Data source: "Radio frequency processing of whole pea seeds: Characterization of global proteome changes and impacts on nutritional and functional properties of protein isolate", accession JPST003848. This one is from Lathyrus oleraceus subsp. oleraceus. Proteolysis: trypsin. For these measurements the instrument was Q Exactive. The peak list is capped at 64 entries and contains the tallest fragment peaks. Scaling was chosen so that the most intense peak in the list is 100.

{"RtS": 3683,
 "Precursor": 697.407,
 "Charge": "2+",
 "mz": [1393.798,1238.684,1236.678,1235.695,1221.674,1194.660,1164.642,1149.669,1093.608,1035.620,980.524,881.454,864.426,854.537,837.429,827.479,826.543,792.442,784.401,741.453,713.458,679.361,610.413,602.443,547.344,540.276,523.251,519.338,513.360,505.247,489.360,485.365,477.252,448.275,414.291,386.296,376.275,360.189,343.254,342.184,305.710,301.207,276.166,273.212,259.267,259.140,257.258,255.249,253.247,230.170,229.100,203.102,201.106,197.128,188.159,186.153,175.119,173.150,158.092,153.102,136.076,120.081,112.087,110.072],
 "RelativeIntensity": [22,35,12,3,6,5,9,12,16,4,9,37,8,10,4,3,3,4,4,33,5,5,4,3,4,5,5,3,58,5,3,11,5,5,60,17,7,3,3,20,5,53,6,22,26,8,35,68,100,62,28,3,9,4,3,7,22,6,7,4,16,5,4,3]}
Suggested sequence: [TMT6plex]-ALVPMIYTTR
Match confidence: 0.99
Alternatives: none in contention
Mods: a TMT 6/10/11-plex tag on the N-terminus; Elemental formula: C61[13C]4H109N14[15N]O16S; Calculated mass: 1392.8002 Da; Explained intensity: 60%; Bond coverage: 8 of 9; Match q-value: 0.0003; Organism: Pisum sativum; Measured neutral mass: 1392.799 Da
Annotated peaks:
| m/z | ion |
|---|---|
| 112.087 | imm R-NH3 |
| 136.076 | imm Y |
| 158.092 | y1-NH3 |
| 175.119 | y1 |
| 197.128 | internal VP |
| 201.106 | internal PM-CO |
| 203.102 | internal TT |
| 229.100 | internal PM |
| 230.170 | tag ion |
| 259.140 | y2-NH3 |
| 273.212 | a1 |
| 276.166 | y2 |
| 301.207 | b1 |
| 342.184 | internal PMI |
| 360.189 | y3-NH3 |
| 386.296 | a2 |
| 414.291 | b2 |
| 485.365 | a3 |
| 505.247 | internal PMIY |
| 513.360 | b3 |
| 523.251 | y4-NH3 |
| 540.276 | y4 |
| 610.413 | b4 |
| 713.458 | a5 |
| 741.453 | b5 |
| 784.401 | y6 |
| 826.543 | a6 |
| 854.537 | b6 |
| 864.426 | y7-NH3 |
| 881.454 | y7 |
| 980.524 | y8 |
| 1093.608 | y9 |
| 1393.798 | parent |